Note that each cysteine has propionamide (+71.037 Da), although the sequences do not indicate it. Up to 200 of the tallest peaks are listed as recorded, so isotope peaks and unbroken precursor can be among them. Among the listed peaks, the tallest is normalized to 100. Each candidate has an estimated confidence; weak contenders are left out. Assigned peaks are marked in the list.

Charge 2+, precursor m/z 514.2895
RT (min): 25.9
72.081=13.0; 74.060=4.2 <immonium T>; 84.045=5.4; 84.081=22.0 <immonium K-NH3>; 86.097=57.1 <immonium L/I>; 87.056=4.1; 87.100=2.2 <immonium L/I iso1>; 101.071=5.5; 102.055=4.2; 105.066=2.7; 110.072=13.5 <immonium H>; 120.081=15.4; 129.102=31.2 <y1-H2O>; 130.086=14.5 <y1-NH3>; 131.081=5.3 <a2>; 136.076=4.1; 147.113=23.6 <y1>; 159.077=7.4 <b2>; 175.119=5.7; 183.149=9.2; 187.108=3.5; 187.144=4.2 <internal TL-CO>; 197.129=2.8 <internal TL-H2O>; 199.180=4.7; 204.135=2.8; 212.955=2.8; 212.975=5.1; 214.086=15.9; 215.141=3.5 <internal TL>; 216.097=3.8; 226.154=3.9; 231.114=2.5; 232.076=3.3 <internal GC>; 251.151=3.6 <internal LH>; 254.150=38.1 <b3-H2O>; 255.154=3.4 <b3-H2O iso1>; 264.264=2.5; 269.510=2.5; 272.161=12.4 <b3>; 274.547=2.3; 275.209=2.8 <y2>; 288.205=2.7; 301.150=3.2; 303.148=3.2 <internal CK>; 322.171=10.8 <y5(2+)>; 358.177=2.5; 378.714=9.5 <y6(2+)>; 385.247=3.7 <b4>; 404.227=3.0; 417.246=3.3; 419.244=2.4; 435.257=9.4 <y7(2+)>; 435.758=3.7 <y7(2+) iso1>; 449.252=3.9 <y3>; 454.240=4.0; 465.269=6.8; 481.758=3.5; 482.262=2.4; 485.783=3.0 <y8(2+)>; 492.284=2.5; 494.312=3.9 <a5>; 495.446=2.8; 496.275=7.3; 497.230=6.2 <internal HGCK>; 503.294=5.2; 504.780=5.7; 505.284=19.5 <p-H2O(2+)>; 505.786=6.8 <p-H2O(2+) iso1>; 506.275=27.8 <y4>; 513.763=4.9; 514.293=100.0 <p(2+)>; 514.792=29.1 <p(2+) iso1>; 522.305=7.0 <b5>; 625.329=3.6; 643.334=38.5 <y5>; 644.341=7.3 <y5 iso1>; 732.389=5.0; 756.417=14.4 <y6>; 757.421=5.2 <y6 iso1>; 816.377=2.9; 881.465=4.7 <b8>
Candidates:
- GTLLHGCKK: 0.99
Modified residues: only the fixed ones
Elemental formula: C44H78N14O12S
Calculated mass: 1026.5644 Da
Precursor error: +0.0 ppm
Matched intensity: 75%
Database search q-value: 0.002
Protein match: Cytosolic non-specific dipeptidase (CNDP2, Q3ZC84)
Taxon: Bos taurus
Observed mass: 1026.564 Da
Peptide ends: one end was not made by the enzyme

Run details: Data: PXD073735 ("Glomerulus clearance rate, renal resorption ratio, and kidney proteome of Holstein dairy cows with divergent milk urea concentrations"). Organism of origin: Bos taurus. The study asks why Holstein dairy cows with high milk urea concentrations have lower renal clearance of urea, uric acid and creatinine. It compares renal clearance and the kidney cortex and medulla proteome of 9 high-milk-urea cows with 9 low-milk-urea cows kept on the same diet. Sample details: strain: German Holstein; material: kidney cortex and medulla; medium: total mixed ration, 15% crude protein. Protein cleavage by trypsin. Source instrument: Q Exactive HF.